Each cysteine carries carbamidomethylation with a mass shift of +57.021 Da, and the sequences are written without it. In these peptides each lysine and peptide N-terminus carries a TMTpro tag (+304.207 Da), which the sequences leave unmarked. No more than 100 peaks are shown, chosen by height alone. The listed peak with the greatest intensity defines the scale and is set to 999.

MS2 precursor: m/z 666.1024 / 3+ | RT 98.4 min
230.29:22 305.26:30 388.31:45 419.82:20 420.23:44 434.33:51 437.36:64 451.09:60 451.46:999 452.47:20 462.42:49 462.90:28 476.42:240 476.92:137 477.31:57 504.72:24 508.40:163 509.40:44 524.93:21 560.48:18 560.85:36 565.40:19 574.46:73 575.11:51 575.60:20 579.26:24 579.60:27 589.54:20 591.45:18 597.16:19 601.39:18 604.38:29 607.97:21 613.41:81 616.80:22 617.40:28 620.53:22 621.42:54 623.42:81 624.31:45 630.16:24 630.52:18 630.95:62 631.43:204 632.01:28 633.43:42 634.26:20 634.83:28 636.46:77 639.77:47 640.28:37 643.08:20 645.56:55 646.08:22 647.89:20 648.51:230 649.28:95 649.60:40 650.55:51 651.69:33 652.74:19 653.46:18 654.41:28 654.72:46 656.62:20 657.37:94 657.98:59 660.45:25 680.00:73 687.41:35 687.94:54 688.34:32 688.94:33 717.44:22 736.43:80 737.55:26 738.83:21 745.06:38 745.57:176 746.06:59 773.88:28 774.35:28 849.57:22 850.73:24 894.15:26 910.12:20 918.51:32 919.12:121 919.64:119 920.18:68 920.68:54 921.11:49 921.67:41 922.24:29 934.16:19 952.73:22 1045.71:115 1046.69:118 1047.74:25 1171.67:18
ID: KTIPVILDGK
Confidence: 99%
Modifications: only the fixed ones
Mass error: -3.0 ppm
Explained intensity: 32%
Bonds covered: 6 of 9
Order taken from the database: K1-I3, P4-V5
Fragment ions:
434.33	y1-NH3
451.46	y1
452.47	y1 isotope
476.42	b3++
508.40	y2
509.40	y2 isotope
574.46	b5++
623.42	y3
736.43	y4
745.06	b8++
849.57	y5
1045.71	y7

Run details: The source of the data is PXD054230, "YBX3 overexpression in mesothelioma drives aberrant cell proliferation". The specimen is from Homo sapiens. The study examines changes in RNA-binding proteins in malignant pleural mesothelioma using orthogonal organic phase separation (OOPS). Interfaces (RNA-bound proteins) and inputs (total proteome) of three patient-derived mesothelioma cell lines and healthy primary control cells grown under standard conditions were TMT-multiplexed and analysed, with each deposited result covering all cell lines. Experimental condition: material: cultured cells; extract: OOPS interface (RNA-bound proteins); mixed conditions: mesothelioma patient-derived cell lines 7T, 8T, 13T and healthy primary control cells. enzyme=trypsin. Fragmentation by CID; spectra measured on Orbitrap Fusion Lumos. Expect fragment mass errors of up to 0.5 m/z.